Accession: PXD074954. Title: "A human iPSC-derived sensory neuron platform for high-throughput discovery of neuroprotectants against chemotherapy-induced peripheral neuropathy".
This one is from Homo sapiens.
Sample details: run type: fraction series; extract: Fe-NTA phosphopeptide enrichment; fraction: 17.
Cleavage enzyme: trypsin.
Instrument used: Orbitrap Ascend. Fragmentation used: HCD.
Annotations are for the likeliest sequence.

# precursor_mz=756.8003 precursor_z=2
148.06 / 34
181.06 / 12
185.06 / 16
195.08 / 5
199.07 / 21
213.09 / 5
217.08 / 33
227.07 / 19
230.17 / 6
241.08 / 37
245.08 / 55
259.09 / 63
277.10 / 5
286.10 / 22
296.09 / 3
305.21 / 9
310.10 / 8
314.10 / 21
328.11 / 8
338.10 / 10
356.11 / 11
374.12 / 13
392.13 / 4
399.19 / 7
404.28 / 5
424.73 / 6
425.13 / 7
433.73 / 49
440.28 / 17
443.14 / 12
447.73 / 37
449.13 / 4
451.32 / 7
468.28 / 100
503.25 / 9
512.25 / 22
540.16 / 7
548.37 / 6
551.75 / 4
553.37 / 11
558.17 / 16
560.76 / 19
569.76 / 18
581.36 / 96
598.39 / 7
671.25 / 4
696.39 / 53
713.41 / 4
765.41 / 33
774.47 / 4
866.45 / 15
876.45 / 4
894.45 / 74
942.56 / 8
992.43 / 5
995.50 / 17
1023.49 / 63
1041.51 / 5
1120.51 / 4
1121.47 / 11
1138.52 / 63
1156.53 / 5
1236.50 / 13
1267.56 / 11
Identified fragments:
148.06  y1 +E
277.10  y2 +E
392.13  y3 +D
468.28  b1 +(+304.21)-Y
581.36  b2 +L
696.39  b3 +D
992.43  b5 +S(+79.97)E
1121.47  b6 +E
1236.50  b7 +D
259.09  y2-H2O
374.12  y3-H2O
765.41  b4-H3PO4
894.45  b5-H3PO4
1023.49  b6-H3PO4
1138.52  b7-H3PO4
1267.56  b8-H3PO4
440.28  a1
553.37  a2
217.08  int(ED-CO)
227.07  int(ED-H2O)
245.08  int(ED)
305.21  tag ion
Potential peptides:
1) (+304.21)-YLDS(+79.97)EEDEE, probability 99%
Modified residues: a TMTpro tag on the N-terminus and phosphorylation on S4; Elemental formula: C54[13C]7H91N10[15N]2O30P; Monoisotopic mass: 1511.5877 Da; Share of listed intensity explained: 61%; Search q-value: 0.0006; Organism: Homo sapiens; Measured neutral mass: 1511.586 Da